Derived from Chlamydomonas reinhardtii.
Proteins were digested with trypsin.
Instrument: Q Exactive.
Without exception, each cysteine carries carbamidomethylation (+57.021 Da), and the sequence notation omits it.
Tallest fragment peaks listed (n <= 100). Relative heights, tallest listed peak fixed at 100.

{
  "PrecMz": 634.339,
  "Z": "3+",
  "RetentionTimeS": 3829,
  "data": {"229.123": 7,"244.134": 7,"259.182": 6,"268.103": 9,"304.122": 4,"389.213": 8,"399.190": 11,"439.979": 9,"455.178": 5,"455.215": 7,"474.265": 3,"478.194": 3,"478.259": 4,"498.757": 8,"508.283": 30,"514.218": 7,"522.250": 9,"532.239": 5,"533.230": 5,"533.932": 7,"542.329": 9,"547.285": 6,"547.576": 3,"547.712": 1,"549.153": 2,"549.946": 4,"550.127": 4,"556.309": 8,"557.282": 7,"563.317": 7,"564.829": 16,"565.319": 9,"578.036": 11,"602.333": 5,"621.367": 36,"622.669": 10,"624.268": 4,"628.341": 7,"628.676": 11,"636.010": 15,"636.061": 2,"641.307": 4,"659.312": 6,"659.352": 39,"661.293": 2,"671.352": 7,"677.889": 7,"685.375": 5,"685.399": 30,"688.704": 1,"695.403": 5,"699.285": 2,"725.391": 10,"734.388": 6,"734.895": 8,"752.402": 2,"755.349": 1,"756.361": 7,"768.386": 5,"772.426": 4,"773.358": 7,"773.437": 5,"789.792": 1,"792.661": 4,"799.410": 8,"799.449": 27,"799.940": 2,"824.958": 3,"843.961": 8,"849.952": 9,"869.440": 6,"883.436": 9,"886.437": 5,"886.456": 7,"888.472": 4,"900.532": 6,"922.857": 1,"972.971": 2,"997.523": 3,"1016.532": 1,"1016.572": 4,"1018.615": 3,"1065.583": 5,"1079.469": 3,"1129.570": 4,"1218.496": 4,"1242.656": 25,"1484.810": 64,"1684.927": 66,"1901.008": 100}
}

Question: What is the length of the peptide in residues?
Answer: 18 amino acid residues.

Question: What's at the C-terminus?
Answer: The residue is arginine (R).

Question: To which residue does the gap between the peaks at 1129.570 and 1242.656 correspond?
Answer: The match is leucine or isoleucine (L/I): gap 113.086, residue mass 113.084.

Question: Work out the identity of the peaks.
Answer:
474.265 → y4
602.333 → y6
659.352 → y7
772.426 → y8
900.532 → y9
508.283 → y10^2
564.829 → y11^2
621.367 → y12^2
685.399 → y13^2
1484.810 → y14
799.449 → y15^2
1684.927 → y16
773.358 → b7
886.456 → b8
1129.570 → b10
1242.656 → b11
229.123 → y4-NH3^2
997.523 → y10-H2O
556.309 → y11-NH3^2
734.388 → y14-NH3^2
399.190 → b4-H2O
514.218 → b5-H2O
755.349 → b7-H2O
869.440 → b8-NH3
628.341 → prec-H2O^3
1901.008 → prec
628.676 → prec-H2O^3 13C
734.895 → y14-NH3^2 13C

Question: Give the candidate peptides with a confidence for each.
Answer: DTSLDQLLN(+0.98)KLGGAIEGR
How sure: high, 99%

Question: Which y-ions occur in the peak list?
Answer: y4, y6, y7, y8, y9, y10, y11, y12, y13, y14, y15 and y16.

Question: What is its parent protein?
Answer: Uncharacterized protein (CHLRE_02g077200v5, A0A2K3E093), residues 14 to 31.

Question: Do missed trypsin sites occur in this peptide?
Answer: The missed-cleavage count is 1, with no cut after K10.

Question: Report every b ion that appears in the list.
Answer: b7, b8, b10 and b11.